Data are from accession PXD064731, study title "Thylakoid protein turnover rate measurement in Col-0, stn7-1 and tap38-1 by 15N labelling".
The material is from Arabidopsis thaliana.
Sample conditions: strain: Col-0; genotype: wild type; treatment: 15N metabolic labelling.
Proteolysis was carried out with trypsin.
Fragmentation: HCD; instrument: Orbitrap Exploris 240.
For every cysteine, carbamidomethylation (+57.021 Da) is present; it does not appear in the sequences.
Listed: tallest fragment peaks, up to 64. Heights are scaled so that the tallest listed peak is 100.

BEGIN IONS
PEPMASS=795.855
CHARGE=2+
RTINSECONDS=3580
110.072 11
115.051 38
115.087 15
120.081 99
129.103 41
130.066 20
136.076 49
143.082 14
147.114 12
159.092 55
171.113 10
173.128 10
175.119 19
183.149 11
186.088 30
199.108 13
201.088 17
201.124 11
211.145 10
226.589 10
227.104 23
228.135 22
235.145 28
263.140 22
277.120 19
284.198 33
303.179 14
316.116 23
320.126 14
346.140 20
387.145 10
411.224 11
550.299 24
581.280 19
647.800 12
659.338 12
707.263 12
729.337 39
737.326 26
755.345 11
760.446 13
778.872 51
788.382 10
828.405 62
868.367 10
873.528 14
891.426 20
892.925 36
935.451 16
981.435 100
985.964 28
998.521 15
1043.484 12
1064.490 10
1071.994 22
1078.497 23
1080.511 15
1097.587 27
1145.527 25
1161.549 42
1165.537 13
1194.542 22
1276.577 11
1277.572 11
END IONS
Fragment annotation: {"y1 +K": 147.114, "y3 +YT": 411.224, "y5 +TF": 659.338, "y6 +E": 788.382, "y7 +F": 935.451, "y8 +E": 1064.490, "y9 +P": 1161.549, "y9^2+": 581.280, "y10 +D": 1276.577, "b1 +(+43.01)-A": 115.051, "b2 +A": 186.088, "y1-H2O": 129.103, "internal-AED": 316.116, "imm. F": 120.081, "imm. Y": 136.076, "y10 M+1": 1277.572}
Top candidate: (+43.01)-AAEDPEFETFYTK
Confidence in the match: 0.80
Precursor neutral mass: 1589.695 Da